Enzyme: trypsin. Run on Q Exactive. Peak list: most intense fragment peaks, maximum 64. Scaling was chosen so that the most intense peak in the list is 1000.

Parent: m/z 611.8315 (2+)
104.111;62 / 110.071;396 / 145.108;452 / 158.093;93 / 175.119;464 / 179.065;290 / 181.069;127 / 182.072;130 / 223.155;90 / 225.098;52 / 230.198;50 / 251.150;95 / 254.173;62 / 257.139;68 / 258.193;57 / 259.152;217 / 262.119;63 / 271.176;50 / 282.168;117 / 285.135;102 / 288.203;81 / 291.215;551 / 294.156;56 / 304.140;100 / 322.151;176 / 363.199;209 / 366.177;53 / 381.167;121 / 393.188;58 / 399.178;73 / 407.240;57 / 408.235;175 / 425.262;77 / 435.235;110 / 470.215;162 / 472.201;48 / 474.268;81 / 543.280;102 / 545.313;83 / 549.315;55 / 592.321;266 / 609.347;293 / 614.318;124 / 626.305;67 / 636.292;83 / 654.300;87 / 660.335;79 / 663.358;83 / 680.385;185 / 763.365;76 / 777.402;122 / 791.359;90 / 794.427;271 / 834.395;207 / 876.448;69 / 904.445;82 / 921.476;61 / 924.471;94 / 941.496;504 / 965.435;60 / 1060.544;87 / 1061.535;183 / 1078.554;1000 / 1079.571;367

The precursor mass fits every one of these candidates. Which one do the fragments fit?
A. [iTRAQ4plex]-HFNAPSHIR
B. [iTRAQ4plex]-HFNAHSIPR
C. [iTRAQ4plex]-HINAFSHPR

It is A, [iTRAQ4plex]-HFNAPSHIR. b and y ions matched to peaks: 10 for A, 8 for B and 3 for C.

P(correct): 99%
Peak assignments: y1 = 175.119; y2 = 288.203; y3 = 425.262; y5 = 609.347; y6 = 680.385; y7 = 794.427; y8 = 941.496; b1 = 282.168; b3 = 543.280; b4 = 614.318; y1-NH3 = 158.093; y2-NH3 = 271.176; y3-NH3 = 408.235; y5-NH3 = 592.321; y6-NH3 = 663.358; y7-NH3 = 777.402; y8-NH3 = 924.471; a1 = 254.173; int PSH-H2O = 304.140; int PSH = 322.151; int APSH = 393.188; int PSHI = 435.235; Imm-H = 110.071; tag ion = 145.108